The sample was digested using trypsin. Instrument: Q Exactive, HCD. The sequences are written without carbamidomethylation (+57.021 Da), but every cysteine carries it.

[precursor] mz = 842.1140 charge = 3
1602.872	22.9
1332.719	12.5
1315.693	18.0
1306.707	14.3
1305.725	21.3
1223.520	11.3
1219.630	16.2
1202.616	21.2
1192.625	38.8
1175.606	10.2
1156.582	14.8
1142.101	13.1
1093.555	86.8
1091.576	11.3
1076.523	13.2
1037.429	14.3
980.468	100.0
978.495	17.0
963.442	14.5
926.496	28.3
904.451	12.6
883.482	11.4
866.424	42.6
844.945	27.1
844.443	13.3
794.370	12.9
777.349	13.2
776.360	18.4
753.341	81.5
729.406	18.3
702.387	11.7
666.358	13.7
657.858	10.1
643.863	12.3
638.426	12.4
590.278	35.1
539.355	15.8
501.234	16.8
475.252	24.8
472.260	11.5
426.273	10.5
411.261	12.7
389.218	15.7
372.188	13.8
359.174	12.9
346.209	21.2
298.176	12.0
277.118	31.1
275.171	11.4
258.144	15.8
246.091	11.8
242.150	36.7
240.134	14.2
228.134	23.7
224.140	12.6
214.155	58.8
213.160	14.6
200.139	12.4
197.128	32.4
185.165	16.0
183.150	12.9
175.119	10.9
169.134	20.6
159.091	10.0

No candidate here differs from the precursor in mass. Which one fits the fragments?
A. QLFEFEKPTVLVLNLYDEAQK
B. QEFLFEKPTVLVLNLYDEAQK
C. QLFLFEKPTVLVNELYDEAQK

Option: A; peptide: QLFEFEKPTVLVLNLYDEAQK.

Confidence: confident, 99%
Ions assigned:
y2: 275.17
y3: 346.21
y4: 475.25
y5: 590.28
y6: 753.34
y7: 866.42
y8: 980.47
y9: 1093.56
y10: 1192.63
y14: 1602.87
y19²⁺: 1142.10
b2: 242.15
b3: 389.22
b6: 794.37
b10: 1219.63
b11: 1332.72
y2-NH3: 258.14
y8-NH3: 963.44
y9-NH3: 1076.52
b2-H2O: 224.14
b3-NH3: 372.19
b4-NH3: 501.23
b6-H2O: 776.36
b6-NH3: 777.35
b7-H2O: 904.45
b10-NH3: 1202.62
b11-NH3: 1315.69
b11-H2O²⁺: 657.86
a2: 214.16
int(VL-CO): 185.17
int(LN-CO): 200.14
int(VL): 213.16
int(LN): 228.13
int(FE): 277.12
int(PTV): 298.18
int(PTVL): 411.26
int(KPTV): 426.27